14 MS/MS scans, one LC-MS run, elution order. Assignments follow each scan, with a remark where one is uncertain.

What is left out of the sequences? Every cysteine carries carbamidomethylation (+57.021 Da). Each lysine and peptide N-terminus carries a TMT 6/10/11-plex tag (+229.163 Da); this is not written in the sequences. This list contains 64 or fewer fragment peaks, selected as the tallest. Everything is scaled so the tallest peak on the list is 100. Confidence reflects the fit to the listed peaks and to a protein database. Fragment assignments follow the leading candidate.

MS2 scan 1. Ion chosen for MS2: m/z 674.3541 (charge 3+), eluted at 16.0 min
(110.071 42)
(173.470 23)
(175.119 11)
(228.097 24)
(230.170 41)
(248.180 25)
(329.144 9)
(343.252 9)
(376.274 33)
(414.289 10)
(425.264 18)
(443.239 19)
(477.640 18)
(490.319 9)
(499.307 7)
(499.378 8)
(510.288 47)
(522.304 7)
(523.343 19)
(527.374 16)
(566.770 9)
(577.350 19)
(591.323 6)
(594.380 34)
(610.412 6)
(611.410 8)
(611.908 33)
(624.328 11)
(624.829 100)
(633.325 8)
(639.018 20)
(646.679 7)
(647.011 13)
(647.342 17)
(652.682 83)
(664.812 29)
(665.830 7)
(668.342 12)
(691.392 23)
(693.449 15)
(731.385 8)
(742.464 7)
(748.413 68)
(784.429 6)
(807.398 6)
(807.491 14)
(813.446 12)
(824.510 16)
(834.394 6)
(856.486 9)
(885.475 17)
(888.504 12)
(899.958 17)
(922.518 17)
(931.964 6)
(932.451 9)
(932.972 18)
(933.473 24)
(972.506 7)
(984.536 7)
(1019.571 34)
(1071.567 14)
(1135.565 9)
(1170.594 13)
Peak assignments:
mz,ion
652.682,parent-CH4SO+++
748.413,y(5)+
110.071,immonium H
230.170,whole tag
376.274,y(1)+
664.812,y(10)-H2O++
691.392,y(4)+
443.239,y(6)++
577.350,y(3)+
885.475,y(6)+
527.374,b(3)+
824.510,b(6)-CH4SO+
1071.567,b(8)-CH4SO+
888.504,b(6)+
668.342,parent-NH3+++
414.289,b(2)+
566.770,y(8)++
343.252,b(1)+
1135.565,b(8)+
490.319,y(2)+
611.410,b(4)-CH4SO+ M+1
731.385,y(5)-NH3+
499.378,a(3)+
984.536,b(7)-CH4SO+
972.506,y(7)+
610.412,b(4)-CH4SO+
Putative IDs:
#1 LAIM(ox)VDCSHGNSNK as its M+1 isotope - 90%
Formula: C78[13C]8H144N22[15N]2O27S2; Theoretical neutral mass: 2019.0283 Da; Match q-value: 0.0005; Source protein: Phospho-2-dehydro-3-deoxyheptonate aldolase (CTHT_0044960, G0S988); Residues: 267-280; Neutral mass: 2020.040 Da (M+1 peak); Stretches of unproven order: M4-D6

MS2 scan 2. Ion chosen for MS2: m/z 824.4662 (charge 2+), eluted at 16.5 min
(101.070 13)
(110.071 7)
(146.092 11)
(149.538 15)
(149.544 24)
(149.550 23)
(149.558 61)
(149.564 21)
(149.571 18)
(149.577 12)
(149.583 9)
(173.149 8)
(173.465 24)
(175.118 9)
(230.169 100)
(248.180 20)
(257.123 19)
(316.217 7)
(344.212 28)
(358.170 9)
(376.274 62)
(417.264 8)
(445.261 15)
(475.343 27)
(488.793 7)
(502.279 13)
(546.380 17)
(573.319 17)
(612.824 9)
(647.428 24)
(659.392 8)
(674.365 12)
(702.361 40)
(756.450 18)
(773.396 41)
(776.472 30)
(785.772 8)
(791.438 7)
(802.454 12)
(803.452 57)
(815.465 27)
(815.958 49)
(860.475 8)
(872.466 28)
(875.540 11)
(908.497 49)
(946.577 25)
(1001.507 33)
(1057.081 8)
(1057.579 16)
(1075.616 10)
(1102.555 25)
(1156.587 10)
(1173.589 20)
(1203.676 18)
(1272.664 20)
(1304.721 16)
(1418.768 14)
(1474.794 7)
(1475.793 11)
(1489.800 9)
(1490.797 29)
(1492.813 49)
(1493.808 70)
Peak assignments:
mz,ion
230.169,whole tag
376.274,y(1)+
815.958,parent-NH3++
773.396,b(6)+
702.361,b(5)+
1001.507,b(8)+
776.472,y(5)+
344.212,b(1)+
872.466,b(7)+
475.343,y(2)+
815.465,parent-H2O++
946.577,y(7)+
1102.555,b(9)+
647.428,y(4)+
1173.589,b(10)+
1272.664,b(11)+
1203.676,y(10)+
546.380,y(3)+
573.319,b(4)+
1304.721,y(11)+
445.261,b(2)+
502.279,b(3)+
674.365,a(5)+
875.540,y(6)+
1075.616,y(8)+
417.264,a(2)+
316.217,a(1)+
Putative IDs:
#1 NTGAEAVETAVK - 99%
Formula: C65[13C]8H124N16[15N]2O24; Theoretical neutral mass: 1646.9245 Da; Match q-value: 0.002; Source protein: Ornithine aminotransferase (CTHT_0070940, G0SFI4); Residues: 127-138; Neutral mass: 1646.918 Da; Termini: one end was not made by the enzyme; Stretches of unproven order: none

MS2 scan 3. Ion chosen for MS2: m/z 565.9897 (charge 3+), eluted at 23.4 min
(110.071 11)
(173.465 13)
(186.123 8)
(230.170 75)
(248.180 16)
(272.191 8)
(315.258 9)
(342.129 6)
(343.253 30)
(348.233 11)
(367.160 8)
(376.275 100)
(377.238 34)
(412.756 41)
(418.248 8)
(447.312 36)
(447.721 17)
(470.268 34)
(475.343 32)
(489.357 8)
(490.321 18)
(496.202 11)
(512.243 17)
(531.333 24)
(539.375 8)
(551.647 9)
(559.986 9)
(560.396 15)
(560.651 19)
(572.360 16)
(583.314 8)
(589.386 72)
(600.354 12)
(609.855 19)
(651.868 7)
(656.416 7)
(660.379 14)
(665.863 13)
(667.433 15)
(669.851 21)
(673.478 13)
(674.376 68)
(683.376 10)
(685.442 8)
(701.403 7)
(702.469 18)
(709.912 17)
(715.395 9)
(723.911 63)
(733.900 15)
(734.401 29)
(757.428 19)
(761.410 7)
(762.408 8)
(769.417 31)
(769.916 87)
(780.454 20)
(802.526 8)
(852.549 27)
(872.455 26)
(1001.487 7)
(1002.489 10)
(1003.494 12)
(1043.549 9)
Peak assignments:
mz,ion
376.275,y(1)+
230.170,whole tag
412.756,y(5)++
447.312,y(2)+
470.268,y(6)++
872.455,b(6)+
531.333,b(3)+
757.428,b(5)+
560.396,y(3)+
673.478,y(4)+
683.376,y(10)++
559.986,parent-H2O+++
272.191,y(3)-NH3++
583.314,y(8)++
418.248,b(2)+
342.129,int. PED
Putative IDs:
#1 TSLPEDELIAK, carrying a sodium ion in place of a proton (+21.982 Da) at an undetermined site - 90%
Source protein: 2-oxoglutarate reductase (CTHT_0028080, G0S7G7); Residues: 94-104; Neutral mass: 1694.947 Da

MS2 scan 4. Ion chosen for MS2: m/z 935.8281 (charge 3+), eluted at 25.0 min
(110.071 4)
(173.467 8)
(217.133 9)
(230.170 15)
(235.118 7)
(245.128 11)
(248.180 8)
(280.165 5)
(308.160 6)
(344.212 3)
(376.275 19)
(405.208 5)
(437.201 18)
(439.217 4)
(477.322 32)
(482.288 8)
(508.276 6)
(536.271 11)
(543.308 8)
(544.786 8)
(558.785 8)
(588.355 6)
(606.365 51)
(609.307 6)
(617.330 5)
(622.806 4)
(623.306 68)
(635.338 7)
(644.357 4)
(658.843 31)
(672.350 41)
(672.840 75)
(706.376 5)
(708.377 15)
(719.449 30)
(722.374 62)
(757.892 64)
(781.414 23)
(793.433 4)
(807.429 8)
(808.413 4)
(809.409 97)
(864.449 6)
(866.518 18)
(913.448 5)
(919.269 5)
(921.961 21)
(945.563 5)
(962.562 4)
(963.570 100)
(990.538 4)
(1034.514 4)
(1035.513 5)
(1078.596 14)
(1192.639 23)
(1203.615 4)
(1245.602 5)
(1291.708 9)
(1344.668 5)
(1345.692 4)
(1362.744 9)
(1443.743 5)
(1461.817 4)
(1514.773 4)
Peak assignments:
mz,ion
963.570,y(6)+
809.409,b(5)+
672.840,b(10)++
623.306,b(9)++
757.892,b(12)++
722.374,b(11)++
606.365,y(3)+
672.350,b(4)+
477.322,y(2)+
719.449,y(4)+
1192.639,y(8)+
781.414,a(5)+
921.961,b(15)++
376.275,y(1)+
437.201,int. PE(-h2o)VE
866.518,y(5)+
230.170,whole tag
1078.596,y(7)+
245.128,int. PF
536.271,int. PE(-h2o)VEV
1362.744,y(10)+
1291.708,y(9)+
217.133,int. PF-CO
807.429,b(13)++
543.308,b(3)+
482.288,y(6)++
558.785,b(8)++
635.338,int. PE(-h2o)VEVV
235.118,int. HP
864.449,b(14)++
308.160,int. PE(-h2o)V
588.355,y(3)-H2O+
405.208,b(5)++
1344.668,b(10)+
1245.602,b(9)+
1443.743,b(11)+
913.448,b(15)-NH3++
945.563,y(6)-H2O+
1035.513,b(17)-NH3++
1461.817,y(11)+
644.357,a(4)+
110.071,immonium H
1514.773,b(12)+
439.217,int. E(-h2o)VEV
344.212,b(1)+
Putative IDs:
#1 NAQEHPE(-h2o)VEVVAVNDPFIETK - 45%
#2 NAQEHPEVE(-h2o)VVAVNDPFIETK - 35%
#3 another sequence or form - 20%
The site of the modification is ambiguous.
Neutral mass: 2804.462 Da

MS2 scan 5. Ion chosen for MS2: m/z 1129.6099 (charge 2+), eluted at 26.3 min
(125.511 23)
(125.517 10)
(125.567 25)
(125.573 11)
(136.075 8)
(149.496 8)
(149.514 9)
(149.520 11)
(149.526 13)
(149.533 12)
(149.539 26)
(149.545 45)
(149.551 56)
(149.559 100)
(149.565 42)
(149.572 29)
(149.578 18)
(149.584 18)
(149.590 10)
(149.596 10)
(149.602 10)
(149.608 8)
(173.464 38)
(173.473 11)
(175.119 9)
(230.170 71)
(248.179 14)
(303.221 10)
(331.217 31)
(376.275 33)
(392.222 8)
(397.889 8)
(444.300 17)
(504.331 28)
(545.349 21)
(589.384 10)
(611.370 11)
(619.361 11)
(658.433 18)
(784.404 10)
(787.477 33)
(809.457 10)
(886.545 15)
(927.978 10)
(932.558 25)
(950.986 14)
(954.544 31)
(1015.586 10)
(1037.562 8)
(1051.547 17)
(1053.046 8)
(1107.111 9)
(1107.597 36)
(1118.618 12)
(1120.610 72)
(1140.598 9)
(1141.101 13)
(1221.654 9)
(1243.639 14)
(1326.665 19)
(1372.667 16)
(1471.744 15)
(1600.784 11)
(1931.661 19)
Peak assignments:
mz,ion
1120.610,parent-H2O++
230.170,whole tag
787.477,b(5)+
376.275,y(1)+
331.217,b(1)+
932.558,y(6)+
545.349,b(3)+
1326.665,b(10)+
658.433,b(4)+
1051.547,y(7)-H2O+
444.300,b(2)+
1372.667,y(10)+
886.545,b(6)+
1471.744,y(11)+
1243.639,y(9)+
1600.784,y(12)+
1015.586,b(7)+
589.384,y(3)+
303.221,a(1)+
Putative IDs:
#1 TITLEVESSDTIENVK, carrying a sodium ion in place of a proton (+21.982 Da) at an undetermined site - 90%
Neutral mass: 2257.205 Da

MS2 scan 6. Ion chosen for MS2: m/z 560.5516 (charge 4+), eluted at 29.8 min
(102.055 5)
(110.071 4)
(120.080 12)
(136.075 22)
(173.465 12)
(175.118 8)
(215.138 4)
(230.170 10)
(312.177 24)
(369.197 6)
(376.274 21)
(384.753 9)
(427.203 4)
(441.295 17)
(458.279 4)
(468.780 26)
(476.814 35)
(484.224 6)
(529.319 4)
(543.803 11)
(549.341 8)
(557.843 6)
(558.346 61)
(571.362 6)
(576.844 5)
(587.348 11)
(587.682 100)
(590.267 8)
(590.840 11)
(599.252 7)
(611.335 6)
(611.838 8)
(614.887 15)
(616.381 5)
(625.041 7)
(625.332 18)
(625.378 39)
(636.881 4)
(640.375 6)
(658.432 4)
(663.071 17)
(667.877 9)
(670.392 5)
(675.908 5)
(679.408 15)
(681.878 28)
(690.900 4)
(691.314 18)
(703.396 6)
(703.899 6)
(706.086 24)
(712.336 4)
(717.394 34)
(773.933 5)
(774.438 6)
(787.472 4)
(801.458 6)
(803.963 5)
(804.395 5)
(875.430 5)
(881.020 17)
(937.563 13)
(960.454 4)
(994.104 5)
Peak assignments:
mz,ion
717.394,b(10)++
681.878,b(9)++
312.177,y(2)+
136.075,immonium Y
625.332,b(8)++
691.314,y(5)+
543.803,b(7)++
230.170,whole tag
175.118,y(1)+
590.267,y(4)+
774.438,b(11)++ M+1
571.362,b(3)+
773.933,b(11)++
804.395,y(6)+
102.055,immonium E
875.430,y(7)+
458.279,b(2)+
427.203,y(3)+
110.071,immonium H
Putative IDs:
#1 VEIRPMMYLALTYDHR as its M+2 isotope - 99%
Formula: C98[13C]4H162N25[15N]O26S2; Theoretical neutral mass: 2236.1700 Da; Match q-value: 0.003; Source protein: dihydrolipoyllysine-residue succinyltransferase (CTHT_0048180, G0SAX9); Residues: 379-394; Neutral mass: 2238.177 Da (M+2 peak); Stretches of unproven order: V1-E2, R4-M7

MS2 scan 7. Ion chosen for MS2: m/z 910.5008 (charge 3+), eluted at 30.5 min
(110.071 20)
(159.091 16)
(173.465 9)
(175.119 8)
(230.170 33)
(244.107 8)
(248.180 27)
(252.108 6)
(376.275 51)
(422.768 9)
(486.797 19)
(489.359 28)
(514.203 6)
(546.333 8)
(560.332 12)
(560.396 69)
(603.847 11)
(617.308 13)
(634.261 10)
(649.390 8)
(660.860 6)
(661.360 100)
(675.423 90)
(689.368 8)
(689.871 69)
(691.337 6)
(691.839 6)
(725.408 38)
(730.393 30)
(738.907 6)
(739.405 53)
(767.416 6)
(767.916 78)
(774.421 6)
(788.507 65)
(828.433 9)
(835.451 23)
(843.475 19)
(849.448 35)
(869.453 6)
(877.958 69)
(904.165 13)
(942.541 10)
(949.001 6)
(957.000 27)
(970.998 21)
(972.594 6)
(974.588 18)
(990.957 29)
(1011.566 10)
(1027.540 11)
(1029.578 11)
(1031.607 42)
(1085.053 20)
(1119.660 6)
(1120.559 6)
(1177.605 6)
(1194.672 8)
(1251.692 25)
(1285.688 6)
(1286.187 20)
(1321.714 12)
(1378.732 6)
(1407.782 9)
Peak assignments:
mz,ion
661.360,b(7)++
675.423,y(4)+
767.916,b(10)++
689.871,b(8)++
560.396,y(3)+
877.958,b(12)++
788.507,y(5)+
739.405,b(9)++
376.275,y(1)+
1031.607,y(7)+
849.448,b(11)++
230.170,whole tag
489.359,y(2)+
1251.692,y(9)+
970.998,b(13)++
1085.053,b(15)++
486.797,b(4)++
974.588,y(6)+
159.091,immonium W
904.165,parent-H2O+++
560.332,b(5)++
1321.714,b(7)+
1027.540,b(14)++
603.847,b(6)++
422.768,b(3)++
1407.782,y(11)+
1194.672,y(8)+
244.107,int. GW
1378.732,b(8)+
869.453,b(12)-NH3++
1119.660,b(5)+
972.594,b(4)+
Putative IDs:
#1 QKEQFSDGVGYGWIDALK as its M+1 isotope - 99%
Formula: C117[13C]12H197N26[15N]3O35; Theoretical neutral mass: 2727.4841 Da; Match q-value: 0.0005; Source protein: asparagine synthase (glutamine-hydrolyzing) (CTHT_0063130, G0SEB2); Residues: 472-489; Neutral mass: 2728.481 Da (M+1 peak); Stretches of unproven order: Q1-E3

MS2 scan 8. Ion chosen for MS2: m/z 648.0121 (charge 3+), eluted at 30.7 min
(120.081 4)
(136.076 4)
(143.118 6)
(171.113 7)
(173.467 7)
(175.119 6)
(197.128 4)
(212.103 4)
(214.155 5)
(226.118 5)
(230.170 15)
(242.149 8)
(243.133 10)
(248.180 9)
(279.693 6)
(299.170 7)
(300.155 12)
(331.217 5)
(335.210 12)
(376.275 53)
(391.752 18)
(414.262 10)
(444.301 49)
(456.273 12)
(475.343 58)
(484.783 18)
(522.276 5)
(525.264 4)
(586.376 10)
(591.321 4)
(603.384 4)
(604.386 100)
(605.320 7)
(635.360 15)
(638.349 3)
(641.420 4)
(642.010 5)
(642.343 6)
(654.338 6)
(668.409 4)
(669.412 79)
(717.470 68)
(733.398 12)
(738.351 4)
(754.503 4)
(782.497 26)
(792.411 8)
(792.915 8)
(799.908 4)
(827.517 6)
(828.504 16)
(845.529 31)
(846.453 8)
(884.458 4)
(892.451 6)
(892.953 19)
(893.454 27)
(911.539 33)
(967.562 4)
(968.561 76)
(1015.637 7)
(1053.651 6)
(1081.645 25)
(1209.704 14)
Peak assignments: nothing assigned
Putative IDs: no confident match
Neutral mass: 1941.014 Da

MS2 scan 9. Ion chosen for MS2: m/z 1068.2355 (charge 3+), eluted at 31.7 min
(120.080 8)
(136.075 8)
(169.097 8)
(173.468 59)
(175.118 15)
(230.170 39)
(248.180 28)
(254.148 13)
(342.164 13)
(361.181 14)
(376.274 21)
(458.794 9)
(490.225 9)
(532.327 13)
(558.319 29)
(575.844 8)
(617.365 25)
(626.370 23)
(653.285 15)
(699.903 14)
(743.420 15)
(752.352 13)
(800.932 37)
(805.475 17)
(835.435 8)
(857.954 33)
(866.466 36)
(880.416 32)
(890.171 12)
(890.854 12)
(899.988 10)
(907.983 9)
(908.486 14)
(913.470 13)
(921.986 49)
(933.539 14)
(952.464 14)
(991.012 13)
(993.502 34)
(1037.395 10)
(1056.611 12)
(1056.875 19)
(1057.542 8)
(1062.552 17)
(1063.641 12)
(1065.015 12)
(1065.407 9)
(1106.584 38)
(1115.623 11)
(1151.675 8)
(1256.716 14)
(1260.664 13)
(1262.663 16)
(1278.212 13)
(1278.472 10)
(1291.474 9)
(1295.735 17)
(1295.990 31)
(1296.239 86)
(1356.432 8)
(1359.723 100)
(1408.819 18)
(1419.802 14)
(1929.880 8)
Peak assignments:
mz,ion
1359.723,y(12)+
921.986,b(12)++
230.170,whole tag
1106.584,y(9)+
800.932,b(10)++
993.502,y(8)+
857.954,b(11)++
880.416,y(7)+
617.365,b(7)-H2O++
626.370,b(7)++
1262.663,y(11)+
175.118,y(1)+
653.285,y(5)+
743.420,b(9)++
699.903,b(8)++
361.181,y(3)+
913.470,b(12)-NH3++
532.327,b(5)++
254.148,int. PGV
752.352,y(6)+
1063.641,b(5)+
458.794,b(4)++
490.225,y(4)+
575.844,b(6)++
120.080,immonium F
136.075,immonium Y
Putative IDs:
#1 KSEIFSTFSDNQPGVLIQVYEGER as its M+1 isotope - 99%
Formula: C138[13C]8H227N33[15N]2O45; Theoretical neutral mass: 3200.6759 Da; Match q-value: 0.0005; Source protein: Heat shock protein 70-like protein (CTHT_0007430, G0RYP6); Residues: 423-446; Neutral mass: 3201.685 Da (M+1 peak); Stretches of unproven order: K1-I4, G14-V15, G22-E23

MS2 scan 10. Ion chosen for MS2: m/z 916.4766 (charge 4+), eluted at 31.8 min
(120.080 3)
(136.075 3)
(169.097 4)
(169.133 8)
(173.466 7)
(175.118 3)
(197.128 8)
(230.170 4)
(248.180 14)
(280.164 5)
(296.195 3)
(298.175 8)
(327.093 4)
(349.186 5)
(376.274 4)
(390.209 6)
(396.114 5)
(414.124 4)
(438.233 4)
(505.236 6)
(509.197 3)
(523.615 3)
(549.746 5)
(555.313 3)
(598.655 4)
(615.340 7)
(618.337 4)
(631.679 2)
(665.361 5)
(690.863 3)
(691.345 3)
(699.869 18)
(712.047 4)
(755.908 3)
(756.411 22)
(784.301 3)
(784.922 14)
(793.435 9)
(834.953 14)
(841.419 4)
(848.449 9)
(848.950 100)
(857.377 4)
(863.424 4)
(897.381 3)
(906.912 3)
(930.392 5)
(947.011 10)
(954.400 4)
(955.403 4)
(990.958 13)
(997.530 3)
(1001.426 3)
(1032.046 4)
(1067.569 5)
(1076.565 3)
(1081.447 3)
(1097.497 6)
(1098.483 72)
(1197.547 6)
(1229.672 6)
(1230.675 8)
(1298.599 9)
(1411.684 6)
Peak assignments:
mz,ion
848.950,b(11)++
1098.483,y(9)+
756.411,b(9)++
699.869,b(8)++
784.922,b(10)++
947.011,b(13)++
1298.599,y(11)+
169.133,int. PV-CO
197.128,int. PV
298.175,int. PVT
505.236,y(4)+
1197.547,y(10)+
390.209,y(3)+
1411.684,y(12)+
280.164,int. PVT-H2O
549.746,y(9)++
1067.569,b(16)-H2O++
930.392,y(7)+
230.170,whole tag
618.337,b(7)++
1032.046,b(15)-H2O++
169.097,int. PA
136.075,immonium Y
690.863,b(8)-H2O++
1001.426,y(8)+
1081.447,y(9)-NH3+
997.530,b(14)++
175.118,y(1)+
120.080,immonium F
555.313,int. PVTSAV
1076.565,b(16)++
Putative IDs:
#1 MKETAESYLGQPVTSAVITVPAYFN(deam)DSQR as its M+1 isotope - 90%
Formula: C157[13C]8H259N37[15N]2O52S; Theoretical neutral mass: 3660.8751 Da; Source protein: Heat shock protein 70-like protein (CTHT_0007430, G0RYP6); Residues: 125-153; Neutral mass: 3661.877 Da (M+1 peak); Stretches of unproven order: M1-S7, P12-V13, S15-A16, Y23-N25, S27-Q28

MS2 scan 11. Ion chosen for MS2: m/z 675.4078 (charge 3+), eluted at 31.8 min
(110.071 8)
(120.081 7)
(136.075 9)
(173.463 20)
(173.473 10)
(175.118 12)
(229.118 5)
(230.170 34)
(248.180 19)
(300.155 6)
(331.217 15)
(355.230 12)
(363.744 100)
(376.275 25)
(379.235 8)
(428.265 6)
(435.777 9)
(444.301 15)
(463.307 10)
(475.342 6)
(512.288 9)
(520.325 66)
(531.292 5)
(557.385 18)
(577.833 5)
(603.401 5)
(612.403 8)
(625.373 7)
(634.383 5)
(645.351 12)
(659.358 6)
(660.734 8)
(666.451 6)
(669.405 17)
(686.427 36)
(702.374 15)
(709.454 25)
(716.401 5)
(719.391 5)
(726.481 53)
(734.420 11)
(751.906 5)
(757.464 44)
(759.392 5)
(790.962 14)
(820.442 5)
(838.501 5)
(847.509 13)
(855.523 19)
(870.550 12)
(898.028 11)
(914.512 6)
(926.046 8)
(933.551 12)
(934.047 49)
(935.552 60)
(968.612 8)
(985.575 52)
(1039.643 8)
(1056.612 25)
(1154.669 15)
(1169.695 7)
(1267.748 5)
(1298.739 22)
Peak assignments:
mz,ion
363.744,y(4)++
520.325,y(7)++
726.481,y(4)+
985.575,b(7)+
757.464,b(5)+
686.427,b(4)+
230.170,whole tag
1056.612,b(8)+
709.454,y(4)-NH3+
1298.739,b(10)+
855.523,y(5)+
557.385,b(3)+
669.405,parent-H2O+++
331.217,b(1)+
444.301,b(2)+
1154.669,y(8)+
790.962,y(12)++
847.509,y(13)++
355.230,y(4)-NH3++
175.118,y(1)+
870.550,b(6)+
734.420,y(11)++
612.403,y(3)-NH3+
1039.643,y(7)+
968.612,y(6)+
625.373,y(9)-H2O++
1169.695,b(9)+
300.155,int. AID
428.265,y(5)++
838.501,y(5)-NH3+
577.833,y(8)++
229.118,int. ID
1267.748,y(9)+
634.383,y(9)++
Putative IDs:
#1 TLLEAIDAIEPPKR - 99%
Formula: C86[13C]8H160N20[15N]2O26; Theoretical neutral mass: 2023.2083 Da; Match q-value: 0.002; Source protein: Elongation factor 1-alpha (CTHT_0012210, G0S136); Residues: 226-239; Neutral mass: 2023.202 Da; Stretches of unproven order: P11-K13

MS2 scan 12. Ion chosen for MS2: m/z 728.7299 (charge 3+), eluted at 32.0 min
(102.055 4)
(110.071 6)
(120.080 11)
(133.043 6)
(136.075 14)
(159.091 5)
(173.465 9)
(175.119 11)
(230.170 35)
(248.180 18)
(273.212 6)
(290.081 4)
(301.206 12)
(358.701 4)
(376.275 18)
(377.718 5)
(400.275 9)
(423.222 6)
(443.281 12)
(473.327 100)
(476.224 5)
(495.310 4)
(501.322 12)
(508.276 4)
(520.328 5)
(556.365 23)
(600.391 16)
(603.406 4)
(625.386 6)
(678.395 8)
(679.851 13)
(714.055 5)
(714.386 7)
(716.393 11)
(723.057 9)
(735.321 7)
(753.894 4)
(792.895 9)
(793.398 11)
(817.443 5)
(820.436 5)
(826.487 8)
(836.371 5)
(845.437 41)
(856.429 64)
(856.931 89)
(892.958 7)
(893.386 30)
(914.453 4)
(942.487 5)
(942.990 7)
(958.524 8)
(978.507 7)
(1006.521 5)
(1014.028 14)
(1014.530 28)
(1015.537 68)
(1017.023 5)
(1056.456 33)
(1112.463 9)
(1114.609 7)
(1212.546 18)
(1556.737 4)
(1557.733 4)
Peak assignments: nothing assigned
Putative IDs: unassigned
Neutral mass: 2183.168 Da

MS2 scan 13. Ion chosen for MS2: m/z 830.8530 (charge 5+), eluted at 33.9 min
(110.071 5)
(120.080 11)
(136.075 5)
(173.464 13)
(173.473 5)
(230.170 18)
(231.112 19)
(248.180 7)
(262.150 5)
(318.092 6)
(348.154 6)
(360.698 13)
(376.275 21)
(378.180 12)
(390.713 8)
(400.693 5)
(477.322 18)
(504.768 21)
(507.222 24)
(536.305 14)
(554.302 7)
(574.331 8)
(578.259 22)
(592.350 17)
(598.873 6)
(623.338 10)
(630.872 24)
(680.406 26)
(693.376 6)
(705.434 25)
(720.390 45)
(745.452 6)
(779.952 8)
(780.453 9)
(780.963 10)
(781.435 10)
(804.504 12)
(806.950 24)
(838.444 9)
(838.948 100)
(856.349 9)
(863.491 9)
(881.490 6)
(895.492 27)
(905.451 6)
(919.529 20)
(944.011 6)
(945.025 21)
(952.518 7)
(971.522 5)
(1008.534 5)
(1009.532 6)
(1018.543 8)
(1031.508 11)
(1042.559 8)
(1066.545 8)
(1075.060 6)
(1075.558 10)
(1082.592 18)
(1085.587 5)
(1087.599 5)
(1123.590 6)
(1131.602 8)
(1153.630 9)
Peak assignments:
mz,ion
720.390,y(4)+
376.275,y(1)+
230.170,whole tag
536.305,y(2)+
360.698,y(4)++
623.338,y(3)+
1075.558,y(14)++ M+1
1131.602,y(15)++
1066.545,y(14)-NH3++
952.518,y(12)++
1009.532,y(13)-NH3++
944.011,y(12)-NH3++
1075.060,y(14)++
Putative IDs:
#1 KIMDAGGLVSDEIVINMIKEELNNNPSCK as its M+2 isotope - 55%
#2 KIMDAGGLVSDEIVINMIKEELNNN(deam)PSCK as its M+1 isotope - 15%
#3 KIMDAGGLVSDEIVIN(deam)MIKEELNNNPSCK as its M+1 isotope - 10%
#4 another sequence or form - 20%
The 1 Da shift has two readings: isotope or deamidation.
Neutral mass: 4149.229 Da (M+2 peak)

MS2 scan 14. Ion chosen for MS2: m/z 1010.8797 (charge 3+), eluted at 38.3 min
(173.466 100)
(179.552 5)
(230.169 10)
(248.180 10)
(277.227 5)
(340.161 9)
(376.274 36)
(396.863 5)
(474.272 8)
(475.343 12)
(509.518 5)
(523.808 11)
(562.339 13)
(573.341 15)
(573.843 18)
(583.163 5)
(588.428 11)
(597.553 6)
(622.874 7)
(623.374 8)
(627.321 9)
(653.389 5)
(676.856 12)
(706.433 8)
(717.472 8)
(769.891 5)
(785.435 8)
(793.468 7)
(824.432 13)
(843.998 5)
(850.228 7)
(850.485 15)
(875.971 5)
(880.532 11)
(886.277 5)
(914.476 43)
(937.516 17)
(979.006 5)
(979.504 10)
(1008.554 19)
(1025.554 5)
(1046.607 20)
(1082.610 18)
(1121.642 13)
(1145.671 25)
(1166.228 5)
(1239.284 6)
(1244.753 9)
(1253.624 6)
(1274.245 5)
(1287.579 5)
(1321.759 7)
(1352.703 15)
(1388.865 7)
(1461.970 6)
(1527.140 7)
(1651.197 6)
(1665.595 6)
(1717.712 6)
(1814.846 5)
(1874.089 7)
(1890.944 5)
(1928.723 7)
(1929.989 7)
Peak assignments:
mz,ion
376.274,y(1)+
1145.671,b(9)+
1046.607,b(8)+
1082.610,y(7)+
850.485,b(6)+
475.343,y(2)+
880.532,y(5)+
588.428,y(3)+
230.169,whole tag
1244.753,b(10)+
717.472,y(4)+
706.433,b(4)+
793.468,b(5)+
Putative IDs:
#1 IYSISGPVVVAEDMTGVAMYELVK as its M+1 isotope - 99%
Formula: C132[13C]8H227N27[15N]2O40S2; Theoretical neutral mass: 3028.6271 Da; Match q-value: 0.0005; Source protein: V-type proton ATPase catalytic subunit A (CTHT_0027860, G0S792); Residues: 220-243; Neutral mass: 3029.617 Da (M+1 peak); Stretches of unproven order: I1-I4, P7-V8, A11-V17, A18-M19

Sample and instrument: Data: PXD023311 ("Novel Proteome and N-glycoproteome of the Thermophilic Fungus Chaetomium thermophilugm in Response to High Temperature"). The analysed material came from Thermochaetoides thermophila. Experimental condition: strain: CGMCC 3.17990; material: mycelium; medium: CCM medium; time: 3 days growth; temperature: 30, 50 and 55 °C mixed in one TMT set; fraction: 9. The peptides result from digestion with trypsin. Acquisition details: instrument Q Exactive Plus, fragmentation HCD.